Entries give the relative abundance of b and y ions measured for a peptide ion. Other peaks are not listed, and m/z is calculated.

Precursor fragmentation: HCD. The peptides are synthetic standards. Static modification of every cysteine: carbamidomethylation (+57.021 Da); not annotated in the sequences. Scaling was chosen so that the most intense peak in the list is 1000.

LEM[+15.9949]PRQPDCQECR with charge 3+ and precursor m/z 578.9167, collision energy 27
(175.119 | 10) (y1+)
(243.134 | 240) (b2+)
(335.150 | 40) (y2+)
(376.644 | 20) (y5++)
(386.195 | 20) (b6++)
(390.169 | 100) (b3+)
(464.192 | 40) (y3+)
(482.684 | 50) (y7++)
(492.234 | 30) (b8++)
(592.251 | 40) (y4+)
(624.764 | 10) (y9++)
(643.323 | 10) (b5+)
(673.290 | 1000) (y10++)
(746.808 | 850) (y11++)
(752.281 | 110) (y5+)
(771.382 | 30) (b6+)
(811.329 | 340) (y12++)
(867.308 | 20) (y6+)
(964.361 | 40) (y7+)
(983.461 | 20) (b8+)

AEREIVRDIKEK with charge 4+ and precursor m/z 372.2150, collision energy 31
(147.113 | 180) (y1+)
(201.087 | 20) (b2+)
(259.171 | 320) (y4++)
(276.155 | 130) (y2+)
(357.188 | 30) (b3+)
(404.250 | 310) (y3+)
(427.746 | 90) (b7++)
(429.258 | 80) (y10+++)
(444.269 | 70) (y7++)
(472.272 | 250) (y11+++)
(485.259 | 1000) (b8++)
(517.334 | 20) (y4+)
(541.801 | 10) (b9++)
(599.315 | 30) (b5+)
(605.849 | 30) (b10++)
(698.383 | 20) (b6+)

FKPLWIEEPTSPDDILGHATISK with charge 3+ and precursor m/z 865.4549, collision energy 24
(147.113 | 48) (y1+)
(234.145 | 95) (y2+)
(276.171 | 476) (b2+)
(347.229 | 32) (y3+)
(357.201 | 32) (y7++)
(413.743 | 63) (y8++)
(448.277 | 32) (y4+)
(470.285 | 63) (y9++)
(486.307 | 48) (b4+)
(519.314 | 63) (y5+)
(527.798 | 48) (y10++)
(633.838 | 397) (y12++)
(656.373 | 79) (y6+)
(664.848 | 16) (b11++)
(672.387 | 79) (b5+)
(677.354 | 159) (y13++)
(713.394 | 254) (y7+)
(776.404 | 349) (y15++)
(785.471 | 79) (b6+)
(826.478 | 206) (y8+)
(828.401 | 95) (b14++)
(840.926 | 79) (y16++)
(884.943 | 48) (b15++)
(905.447 | 206) (y17++)
(914.513 | 32) (b7+)
(939.562 | 48) (y9+)
(941.485 | 16) (b16++)
(961.989 | 254) (y18++)
(1038.526 | 32) (b18++)
(1043.556 | 143) (b8+)
(1054.589 | 32) (y10+)
(1055.029 | 206) (y19++)
(1111.571 | 48) (y20++)
(1124.568 | 32) (b20++)
(1160.097 | 1000) (y21++)
(1169.616 | 32) (y11+)
(1181.110 | 48) (b21++)
(1224.626 | 48) (b22++)
(1241.656 | 48) (b10+)
(1266.669 | 143) (y12+)
(1328.688 | 111) (b11+)
(1353.701 | 16) (y13+)
(1551.801 | 63) (y15+)
(1768.879 | 16) (b15+)